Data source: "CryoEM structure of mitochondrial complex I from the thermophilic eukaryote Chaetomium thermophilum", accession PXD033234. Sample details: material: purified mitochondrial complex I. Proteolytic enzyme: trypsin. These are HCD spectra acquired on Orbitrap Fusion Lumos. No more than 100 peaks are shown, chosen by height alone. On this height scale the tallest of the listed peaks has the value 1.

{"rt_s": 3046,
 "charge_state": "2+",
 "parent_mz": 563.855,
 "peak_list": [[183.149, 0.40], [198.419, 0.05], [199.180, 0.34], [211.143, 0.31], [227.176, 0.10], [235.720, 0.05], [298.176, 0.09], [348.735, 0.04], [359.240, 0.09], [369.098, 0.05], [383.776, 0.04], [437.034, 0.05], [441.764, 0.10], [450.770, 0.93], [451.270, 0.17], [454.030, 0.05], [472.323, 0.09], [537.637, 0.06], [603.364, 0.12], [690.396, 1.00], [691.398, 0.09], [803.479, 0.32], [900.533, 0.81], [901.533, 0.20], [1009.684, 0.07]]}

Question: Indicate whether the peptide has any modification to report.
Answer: No modifications to list.

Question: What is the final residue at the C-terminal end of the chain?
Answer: Residue: arginine (R).

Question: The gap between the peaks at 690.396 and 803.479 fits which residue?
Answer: The gap amounts to 113.083; the matching residue is leucine or isoleucine (L/I) at residue mass 113.084.

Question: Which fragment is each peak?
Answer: 690.396 -> y(6), 450.770 -> y(8)^2, 900.533 -> y(8), 183.149 -> int. LP-28, 199.180 -> a(2), 803.479 -> y(7), 211.143 -> int. LP, 901.533 -> y(8) 13C, 451.270 -> y(8)^2 13C, 603.364 -> y(5), 441.764 -> y(8)-18^2, 227.176 -> b(2), 691.398 -> y(6) 13C, 472.323 -> y(4), 298.176 -> int. PLS, 359.240 -> y(3)

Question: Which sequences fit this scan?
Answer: LLPLSMLALR
Conf.: high

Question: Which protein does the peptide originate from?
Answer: Translocation protein SEC62 (CTHT_0038490, G0S8L3, Chaetomium thermophilum), residues 213 to 222.